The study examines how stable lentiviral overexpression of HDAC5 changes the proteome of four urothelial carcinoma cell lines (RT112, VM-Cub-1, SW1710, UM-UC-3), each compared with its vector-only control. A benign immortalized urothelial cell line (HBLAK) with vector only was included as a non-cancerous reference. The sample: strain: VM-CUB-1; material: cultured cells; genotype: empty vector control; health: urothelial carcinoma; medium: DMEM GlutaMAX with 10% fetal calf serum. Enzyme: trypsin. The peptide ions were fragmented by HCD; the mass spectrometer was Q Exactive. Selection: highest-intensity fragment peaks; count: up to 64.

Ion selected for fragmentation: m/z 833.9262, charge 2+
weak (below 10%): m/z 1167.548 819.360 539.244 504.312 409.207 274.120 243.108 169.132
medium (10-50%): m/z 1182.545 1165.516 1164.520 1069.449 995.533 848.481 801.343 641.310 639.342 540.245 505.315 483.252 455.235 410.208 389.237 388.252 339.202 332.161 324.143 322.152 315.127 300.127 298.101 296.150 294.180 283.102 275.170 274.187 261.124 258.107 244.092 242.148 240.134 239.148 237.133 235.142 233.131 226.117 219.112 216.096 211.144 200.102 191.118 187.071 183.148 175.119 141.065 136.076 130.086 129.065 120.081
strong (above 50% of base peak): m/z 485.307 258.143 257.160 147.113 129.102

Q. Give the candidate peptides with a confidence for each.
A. EGNQDKFSYLPIQK (confident)

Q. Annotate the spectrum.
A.
147.113	y1
275.170	y2
388.252	y3
485.307	y4
848.481	y7
187.071	b2
819.360	b7
1069.449	b9
1182.545	b10
129.102	y1-H2O
130.086	y1-NH3
257.160	y2-H2O
258.143	y2-NH3
283.102	b3-H2O
801.343	b7-H2O
1164.520	b10-H2O
1165.516	b10-NH3
300.127	int(GNQ)
339.202	int(PIQ)
120.081	imm F
136.076	imm Y

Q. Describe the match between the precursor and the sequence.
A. The mass error is +1.0 ppm, as the calculated m/z is 833.9254.

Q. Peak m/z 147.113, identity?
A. What appears at m/z 147.113 is y1, namely the last residue (K), charge 1+.

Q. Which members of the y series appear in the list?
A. y1, y2, y3, y4 and y7.